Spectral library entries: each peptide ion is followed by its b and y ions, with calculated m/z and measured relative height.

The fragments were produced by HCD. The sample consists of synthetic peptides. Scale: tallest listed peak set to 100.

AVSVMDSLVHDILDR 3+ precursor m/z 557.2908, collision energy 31
171.113 28 b2
175.119 28 y1
258.145 11 b3
384.704 10 y6²⁺
434.238 9 y7²⁺
534.296 10 y9²⁺
591.809 15 y10²⁺
631.341 13 y5
657.330 69 y11²⁺
706.864 12 y12²⁺
750.380 100 y13²⁺
768.400 35 y6
867.468 15 y7
1182.611 8 y10

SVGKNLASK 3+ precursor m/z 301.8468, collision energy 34
147.113 63 y1
187.108 18 b2
234.145 100 y2
244.129 3 b3
305.182 79 y3
330.706 4 y6²⁺
359.216 12 y7²⁺
372.224 2 b4
418.266 28 y4
486.267 6 b5
532.309 52 y5
660.404 1 y6
717.425 7 y7

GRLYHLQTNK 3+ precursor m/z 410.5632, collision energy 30
147.113 29 y1
214.130 8 b2
261.156 13 y2
314.172 74 b5²⁺
327.214 10 b3
362.203 24 y3
370.706 31 y6²⁺
370.714 31 b6²⁺
434.743 45 b7²⁺
485.267 9 b8²⁺
490.262 59 y4
490.277 59 b4
542.288 11 b9²⁺
603.346 25 y5
627.336 100 b5
740.405 38 y6
740.420 38 b6
868.479 6 b7

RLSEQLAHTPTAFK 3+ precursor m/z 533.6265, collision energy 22
147.113 37 y1
294.181 15 y2
307.666 10 b5²⁺
364.208 26 b6²⁺
399.727 22 b7²⁺
401.216 64 y7²⁺
436.735 21 y8²⁺
468.257 90 b8²⁺
486.267 17 b4
493.277 6 y9²⁺
518.780 100 b9²⁺
557.306 17 y10²⁺
563.319 63 y5
614.326 40 b5
653.349 54 b12²⁺
664.366 52 y6
726.883 66 b13²⁺
727.410 79 b6
798.447 39 b7
801.425 46 y7
872.462 14 y8
1036.553 5 b9

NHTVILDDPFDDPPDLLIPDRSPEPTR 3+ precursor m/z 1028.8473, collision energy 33
175.119 3 y1
252.109 21 b2
353.157 7 b3
373.219 5 y3
421.728 2 y7²⁺
452.225 7 b4
527.767 1 y9²⁺
565.309 5 b5
599.315 1 y5
678.393 2 b6
686.347 2 y6
697.394 11 y12²⁺
754.907 2 y13²⁺
793.420 1 b7
803.433 1 y14²⁺
842.448 4 y7
851.960 100 y15²⁺
908.447 3 b8
909.473 6 y16²⁺
1054.528 1 y9
1089.047 12 y19²⁺
1146.561 3 y20²⁺
1204.074 1 y21²⁺
1260.616 2 y22²⁺
1317.158 2 y23²⁺
1382.622 2 b12
1417.216 2 y25²⁺

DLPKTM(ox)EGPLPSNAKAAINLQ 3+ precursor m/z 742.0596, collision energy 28
147.076 100 y1
229.118 51 b2
260.160 28 y2
326.171 4 b3
374.203 7 y3
416.199 3 b7²⁺
444.710 41 b8²⁺
454.266 3 b4
493.237 40 b9²⁺
549.779 15 b10²⁺
555.314 23 b5
563.814 15 y11²⁺
598.305 4 b11²⁺
702.349 7 b6
734.361 6 b14²⁺
798.409 5 b15²⁺
831.392 12 b7
833.927 8 b16²⁺
869.446 59 b17²⁺
888.413 59 b8
925.988 49 b18²⁺
942.537 6 y9
983.009 86 b19²⁺
998.530 13 y19²⁺
1029.569 5 y10
1039.551 28 b20²⁺
1098.550 61 b10
1126.621 37 y11

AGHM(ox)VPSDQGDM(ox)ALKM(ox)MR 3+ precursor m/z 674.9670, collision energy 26
175.119 8 y1
266.125 26 b3
413.160 18 b4
456.727 10 y7²⁺
512.229 37 b5
556.227 7 b11²⁺
606.780 21 y10²⁺
756.336 100 y13²⁺
805.870 26 y14²⁺
811.340 9 b8
879.388 16 y15²⁺

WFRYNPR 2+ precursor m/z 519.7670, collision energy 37
175.119 54 y1
272.172 48 y2
334.155 9 b2
353.193 11 y5²⁺
384.185 2 b5²⁺
386.215 18 y3
426.727 31 y6²⁺
490.256 34 b3
549.278 100 y4
653.319 10 b4
767.362 70 b5
852.448 2 y6
864.415 12 b6

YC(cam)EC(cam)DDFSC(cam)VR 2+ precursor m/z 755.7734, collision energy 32
175.119 18 y1
274.187 8 y2
324.101 46 b2
392.176 5 y6²⁺
434.218 14 y3
453.144 13 b3
521.250 35 y4
529.705 2 y8²⁺
613.174 2 b4
668.318 46 y5
674.242 5 y10²⁺
728.201 1 b5
783.345 46 y6
898.372 46 y7
1058.403 80 y8
1187.446 100 y9
1347.476 11 y10

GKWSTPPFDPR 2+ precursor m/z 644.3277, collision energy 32
175.119 4 y1
186.124 9 b2
272.172 100 y2
364.690 1 y6²⁺
372.203 7 b3
387.199 1 y3
415.214 1 y7²⁺
459.235 2 b4
560.283 6 b5
631.320 2 y5
657.336 1 b6
728.373 25 y6
829.420 5 y7
901.457 1 b8
916.452 10 y8
1016.484 8 b9
1102.532 6 y9

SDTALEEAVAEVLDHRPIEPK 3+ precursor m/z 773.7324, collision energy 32
147.113 4 y1
187.108 1 y3²⁺
203.066 39 b2
244.166 42 y2
304.114 51 b3
373.208 4 y3
375.151 36 b4
438.756 10 y7²⁺
488.235 16 b5
496.270 3 y8²⁺
552.812 3 y9²⁺
583.345 18 y5
602.346 7 y10²⁺
617.278 6 b6
666.867 10 y11²⁺
702.386 33 y12²⁺
739.446 10 y6
746.320 2 b7
751.920 29 y13²⁺
787.438 42 y14²⁺
817.357 3 b8
851.960 71 y15²⁺
876.505 53 y7
916.481 100 y16²⁺
973.023 69 y17²⁺
991.532 14 y8
1008.542 34 y18²⁺
1038.516 2 b19²⁺
1059.066 13 y19²⁺
1104.616 16 y9
1203.684 9 y10
1332.727 8 y11
1403.764 12 y12
1502.833 2 y13

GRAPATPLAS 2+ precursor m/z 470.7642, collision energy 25
106.050 9 y1
177.087 36 y2
214.130 1 b2
277.656 2 b6²⁺
285.167 1 b3
290.171 1 y3
326.182 65 b7²⁺
382.724 66 b8²⁺
387.224 27 y4
418.243 69 b9²⁺
453.257 5 b5
488.271 2 y5
554.305 73 b6
764.441 100 b8
835.478 10 b9